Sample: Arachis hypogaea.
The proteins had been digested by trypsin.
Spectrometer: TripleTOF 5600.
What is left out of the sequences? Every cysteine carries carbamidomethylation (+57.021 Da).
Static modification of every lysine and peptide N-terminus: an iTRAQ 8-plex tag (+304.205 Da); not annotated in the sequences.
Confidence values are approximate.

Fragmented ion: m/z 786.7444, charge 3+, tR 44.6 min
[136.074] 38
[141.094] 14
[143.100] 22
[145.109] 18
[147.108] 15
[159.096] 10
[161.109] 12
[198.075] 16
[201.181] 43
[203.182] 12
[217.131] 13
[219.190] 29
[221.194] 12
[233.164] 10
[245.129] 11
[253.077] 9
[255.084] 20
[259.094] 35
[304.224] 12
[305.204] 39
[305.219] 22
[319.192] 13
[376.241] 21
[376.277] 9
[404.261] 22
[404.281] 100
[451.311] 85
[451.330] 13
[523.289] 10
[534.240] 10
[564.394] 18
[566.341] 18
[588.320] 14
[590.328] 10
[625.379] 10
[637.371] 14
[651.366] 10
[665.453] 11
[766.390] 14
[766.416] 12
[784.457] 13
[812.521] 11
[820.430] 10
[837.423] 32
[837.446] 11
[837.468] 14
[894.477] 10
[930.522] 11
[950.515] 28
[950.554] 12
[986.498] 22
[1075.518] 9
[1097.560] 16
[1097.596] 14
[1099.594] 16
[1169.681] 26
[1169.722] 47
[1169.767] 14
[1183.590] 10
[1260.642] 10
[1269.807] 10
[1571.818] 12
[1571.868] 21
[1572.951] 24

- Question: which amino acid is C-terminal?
  K = lysine.

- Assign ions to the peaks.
  136.074 = imm Y, 319.192 = y3^2, 376.241 = b1, 451.311 = y1, 566.341 = y2, 637.371 = y3, 651.366 = b3, 766.416 = b4, 784.457 = y4, 820.430 = b5-NH3, 837.446 = b5, 950.515 = b6, 1097.596 = b7, 1260.642 = b8

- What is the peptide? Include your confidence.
  * AFQN[+0.9840]AIFYLNSFADK [very high]